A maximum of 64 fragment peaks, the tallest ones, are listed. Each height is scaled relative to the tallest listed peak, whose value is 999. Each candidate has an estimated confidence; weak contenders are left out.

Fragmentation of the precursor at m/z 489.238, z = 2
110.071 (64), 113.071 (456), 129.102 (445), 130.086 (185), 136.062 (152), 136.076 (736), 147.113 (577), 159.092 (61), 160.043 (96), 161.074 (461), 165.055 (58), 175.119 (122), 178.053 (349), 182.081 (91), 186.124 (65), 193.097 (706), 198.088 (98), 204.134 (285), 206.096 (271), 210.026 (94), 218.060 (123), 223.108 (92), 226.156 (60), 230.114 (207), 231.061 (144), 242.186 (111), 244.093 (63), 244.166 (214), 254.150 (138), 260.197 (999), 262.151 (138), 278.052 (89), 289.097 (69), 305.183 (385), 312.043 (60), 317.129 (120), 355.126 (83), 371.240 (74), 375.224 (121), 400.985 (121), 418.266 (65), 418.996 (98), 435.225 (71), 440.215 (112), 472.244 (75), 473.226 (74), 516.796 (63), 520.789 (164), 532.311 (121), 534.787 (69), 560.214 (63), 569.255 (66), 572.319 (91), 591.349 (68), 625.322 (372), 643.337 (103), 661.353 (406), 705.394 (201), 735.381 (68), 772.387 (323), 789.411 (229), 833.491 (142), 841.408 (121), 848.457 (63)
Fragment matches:
mz,ion
147.113,y1 +K
204.134,y2 +G
305.183,y3 +T
418.266,y4 +I
532.311,y5 +N
661.353,y6 +E
789.411,y7 +Q
317.129,b2 +[Carbamidomethyl]-MQ
560.214,b4 +EN
129.102,y1-18
130.086,y1-17
186.124,y2-18
643.337,y6-18
772.387,y7-17
161.074,a1
Possible identities:
* [Carbamidomethyl]-MQENITGK | highly likely, 90%
Theoretical neutral mass: 976.4648 Da | Explained intensity: 32% | Organism: Mus musculus | Neutral mass: 976.461 Da

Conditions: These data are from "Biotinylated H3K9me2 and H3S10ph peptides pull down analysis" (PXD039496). The biological source of the sample is Mus musculus. Sample details: strain: EGFP-SSC cell line; material: spermatogonial stem cell lysate; time: 48 h differentiation co-culture; extract: biotin-streptavidin peptide pull-down, on-bead digest. The digest was prepared with trypsin. Source instrument: Orbitrap Fusion Lumos. The software merged each recognised isotope cluster into one peak at charge 1.